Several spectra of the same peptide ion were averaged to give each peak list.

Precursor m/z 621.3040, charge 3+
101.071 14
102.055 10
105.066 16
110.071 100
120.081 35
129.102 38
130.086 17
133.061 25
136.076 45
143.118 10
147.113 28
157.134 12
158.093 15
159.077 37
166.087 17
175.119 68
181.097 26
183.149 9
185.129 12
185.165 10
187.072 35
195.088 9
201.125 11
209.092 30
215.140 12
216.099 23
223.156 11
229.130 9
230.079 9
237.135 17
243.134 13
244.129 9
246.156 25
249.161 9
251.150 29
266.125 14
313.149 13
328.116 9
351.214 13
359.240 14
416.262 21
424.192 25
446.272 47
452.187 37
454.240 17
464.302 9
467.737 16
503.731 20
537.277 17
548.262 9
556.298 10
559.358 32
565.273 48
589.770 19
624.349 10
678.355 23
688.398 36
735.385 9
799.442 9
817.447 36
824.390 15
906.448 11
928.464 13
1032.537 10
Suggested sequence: DAAGHLIGGNNM(ox)AAVHLAN - near certain, 99%
Chemical formula: C77H124N26O26S; Calculated mass: 1860.8901 Da; Matched intensity: 30%; Bond coverage: 9 of 18; Source protein: Cation/acetate symporter ActP (actP, P32705); Location: 331-349; Order not shown by the fragments: D1-A2, A3-H5, G9-N10, N11-A13, A14-V15, H16-A18
Ion assignments:
| m/z | ion |
|---|---|
| 110.071 | imm H |
| 133.061 | y1 |
| 159.077 | a2 |
| 187.072 | b2 |
| 266.125 | internal AGH |
| 424.192 | a5 |
| 452.187 | b5 |
| 454.240 | y4 |
| 537.277 | a6 |
| 565.273 | b6 |
| 624.349 | y6 |
| 678.355 | b7 |
| 735.385 | b8 |
| 906.448 | b10 |

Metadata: Biological source: Escherichia coli. Fragmentation: HCD.